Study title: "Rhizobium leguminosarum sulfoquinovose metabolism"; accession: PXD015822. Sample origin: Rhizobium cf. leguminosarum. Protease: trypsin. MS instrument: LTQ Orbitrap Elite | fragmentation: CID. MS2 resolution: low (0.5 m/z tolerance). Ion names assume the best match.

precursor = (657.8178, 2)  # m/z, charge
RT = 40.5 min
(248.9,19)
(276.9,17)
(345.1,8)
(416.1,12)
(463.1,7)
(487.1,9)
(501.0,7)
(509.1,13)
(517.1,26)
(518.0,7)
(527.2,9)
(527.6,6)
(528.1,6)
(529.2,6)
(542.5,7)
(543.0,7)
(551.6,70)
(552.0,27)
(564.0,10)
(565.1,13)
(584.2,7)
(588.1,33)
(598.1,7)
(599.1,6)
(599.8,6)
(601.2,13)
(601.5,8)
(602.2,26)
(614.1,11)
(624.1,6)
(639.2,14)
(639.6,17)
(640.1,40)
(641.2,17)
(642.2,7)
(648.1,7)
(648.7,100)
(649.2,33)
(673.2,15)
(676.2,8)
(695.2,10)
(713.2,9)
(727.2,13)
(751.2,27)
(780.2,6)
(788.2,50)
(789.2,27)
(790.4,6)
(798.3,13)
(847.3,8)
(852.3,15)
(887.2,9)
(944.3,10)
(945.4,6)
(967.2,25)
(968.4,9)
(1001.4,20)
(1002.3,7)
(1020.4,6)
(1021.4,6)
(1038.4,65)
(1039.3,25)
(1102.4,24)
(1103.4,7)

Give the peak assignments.
a2 248.9, b2 276.9, y3 345.1, b4 463.1, y5 517.1, y5 isotope 518.0, b5 564.0, y6 588.1, y11²⁺ 601.2, p-H2O²⁺ 648.7, b6 727.2, y7 751.2, b7-H2O 780.2, b7 798.3, y8 852.3, y9 967.2, y9 isotope 968.4, y10-H2O 1020.4, y10 1038.4, y10 isotope 1039.3

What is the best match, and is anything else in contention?
1) IYADTYAGDGIR	99%

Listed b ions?
b2, b4, b5, b6 and b7.

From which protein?
3-oxoacyl-ACP reductase (A4U53_30725, A0A179BFT1, Rhizobium leguminosarum), residues 160 to 171; number of other genes with the same peptide: 16.

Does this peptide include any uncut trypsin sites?
Zero.